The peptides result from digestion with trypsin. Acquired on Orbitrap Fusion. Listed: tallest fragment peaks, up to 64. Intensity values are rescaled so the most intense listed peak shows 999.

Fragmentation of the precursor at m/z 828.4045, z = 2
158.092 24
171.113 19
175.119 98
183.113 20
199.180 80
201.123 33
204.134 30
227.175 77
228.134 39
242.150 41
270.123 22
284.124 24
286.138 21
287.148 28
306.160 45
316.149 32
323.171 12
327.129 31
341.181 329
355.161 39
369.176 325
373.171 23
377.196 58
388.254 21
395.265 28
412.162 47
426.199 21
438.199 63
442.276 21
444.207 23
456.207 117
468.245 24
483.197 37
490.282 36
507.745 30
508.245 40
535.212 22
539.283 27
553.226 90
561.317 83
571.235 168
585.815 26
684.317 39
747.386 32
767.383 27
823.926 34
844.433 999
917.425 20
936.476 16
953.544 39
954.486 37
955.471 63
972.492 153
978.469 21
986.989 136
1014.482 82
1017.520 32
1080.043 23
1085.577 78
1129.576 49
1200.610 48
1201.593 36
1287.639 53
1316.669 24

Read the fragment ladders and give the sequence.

Converting the precursor at m/z 828.4045 (2+) to neutral mass gives 1654.794 Da.

y ions, from the C-terminus, starting at water plus a proton (19.018):
y1 175.119: +156.101 = R
y2 306.160: +131.041 = M
y3 377.196: +71.036 = A
y4 490.282: +113.086 = L/I
y5 561.317: +71.035 = A
y ion 747.386: +186.069 = a gap that may be W, or A + D, or E + G (this step gives no order)
y ion 844.433: +97.047 = P
y ion 972.492: +128.059 = Q
y ion 1085.577: +113.085 = L/I
y ion 1200.610: +115.033 = D
y ion 1287.639: +87.029 = S
Last y -> MH+ (whole peptide): 368.16 = a gap, not read here

For the b series, read from the N-terminus and start from a proton (1.007):
b ion 369.176: +368.169 = a gap, not read here
b ion 456.207: +87.031 = S
b ion 571.235: +115.028 = D
b ion 684.317: +113.082 = L/I

These steps get as far as [gap 368.169]SDLQP[gap 186.069]ALAMR, leaving the gaps open. L = Leu or Ile.

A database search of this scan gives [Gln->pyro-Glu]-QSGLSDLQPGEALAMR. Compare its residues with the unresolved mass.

Gap 368.169 -> [Gln->pyro-Glu]-QSGL (368.170)
Gap 186.069 -> GE (186.064)
The whole peptide comes to 1654.798 Da, against 1654.794 measured.

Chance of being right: 99%
Annotated peaks:
  175.119 y1
  306.160 y2
  377.196 y3
  490.282 y4
  561.317 y5
  747.386 y7
  844.433 y8
  972.492 y9
  1085.577 y10
  1200.610 y11
  1287.639 y12
  369.176 b4
  456.207 b5
  571.235 b6
  684.317 b7
  158.092 y1-NH3
  954.486 y9-H2O
  955.471 y9-NH3
  438.199 b5-H2O
  553.226 b6-H2O
  341.181 a4
  171.113 internal-GL
  183.113 internal-LS-H2O
  201.123 internal-LS
  242.150 internal-LQ
  284.124 internal-PGE
  316.149 internal-LSD
  355.161 internal-PGEA
  373.171 internal-GLSD
  444.207 internal-SDLQ
  468.245 internal-PGEAL
  539.283 internal-PGEALA